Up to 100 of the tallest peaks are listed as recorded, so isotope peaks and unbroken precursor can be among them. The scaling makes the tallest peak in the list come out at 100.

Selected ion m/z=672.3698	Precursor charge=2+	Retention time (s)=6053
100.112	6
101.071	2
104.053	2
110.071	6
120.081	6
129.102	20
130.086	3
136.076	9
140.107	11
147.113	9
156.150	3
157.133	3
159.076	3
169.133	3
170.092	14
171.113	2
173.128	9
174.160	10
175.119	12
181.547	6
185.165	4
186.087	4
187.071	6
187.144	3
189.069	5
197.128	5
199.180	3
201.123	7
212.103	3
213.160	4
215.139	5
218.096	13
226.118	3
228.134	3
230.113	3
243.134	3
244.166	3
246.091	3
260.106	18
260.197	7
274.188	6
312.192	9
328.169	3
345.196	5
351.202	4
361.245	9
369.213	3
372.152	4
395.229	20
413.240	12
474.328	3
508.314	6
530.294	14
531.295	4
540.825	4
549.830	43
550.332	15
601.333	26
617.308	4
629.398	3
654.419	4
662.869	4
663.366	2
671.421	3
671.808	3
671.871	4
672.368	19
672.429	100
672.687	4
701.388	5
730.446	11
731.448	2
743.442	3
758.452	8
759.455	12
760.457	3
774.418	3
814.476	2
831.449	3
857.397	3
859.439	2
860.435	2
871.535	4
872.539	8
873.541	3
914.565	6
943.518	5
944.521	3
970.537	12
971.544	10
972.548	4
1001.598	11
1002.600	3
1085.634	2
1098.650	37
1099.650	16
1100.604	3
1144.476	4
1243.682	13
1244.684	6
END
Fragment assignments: y1+ +R 175.119 | y2+ +V 274.188 | y5+ +ELI 629.398 | y6+ +T 730.446 | y7+ +K(+56.03) 914.565 | y8+ +S 1001.598 | y9+ +P 1098.650 | y9++ 549.830 | b2+ +NM 246.091 | y9-H2O++ 540.825 | a2+ 218.096 | precursor++ 672.368 | PSK(+56.03)-H2O internal 351.202 | PSK(+56.03) internal 369.213 | imm. M 104.053 | y9++ M+1 550.332 | y6+ M+1 731.448 | y8+ M+1 1002.600 | y9+ M+1 1099.650
Putative peptide: NMPSK(+56.03)TELIVR
Conf.: fairly confident, 90%
Other contenders: none found
Precursor error: -2.1 ppm
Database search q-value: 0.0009
Organism: Homo sapiens
Precursor neutral mass: 1342.725 Da

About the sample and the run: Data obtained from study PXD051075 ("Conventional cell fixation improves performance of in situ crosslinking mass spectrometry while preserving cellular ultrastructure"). Organisms in this study: Escherichia coli and Homo sapiens. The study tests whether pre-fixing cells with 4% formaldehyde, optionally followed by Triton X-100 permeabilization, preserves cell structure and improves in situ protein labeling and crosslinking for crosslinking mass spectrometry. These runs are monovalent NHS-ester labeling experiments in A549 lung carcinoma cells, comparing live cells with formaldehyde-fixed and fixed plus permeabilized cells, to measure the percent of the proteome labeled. The sample: strain: A549; material: cells; treatment: 4% formaldehyde fixation; dose: 1 mM labeling reagent; time: 30 min labeling; medium: Ham's F-12K with 10% FBS. Digestion protease: trypsin. Mass spectrometer: Orbitrap Eclipse. Fragmentation method: HCD.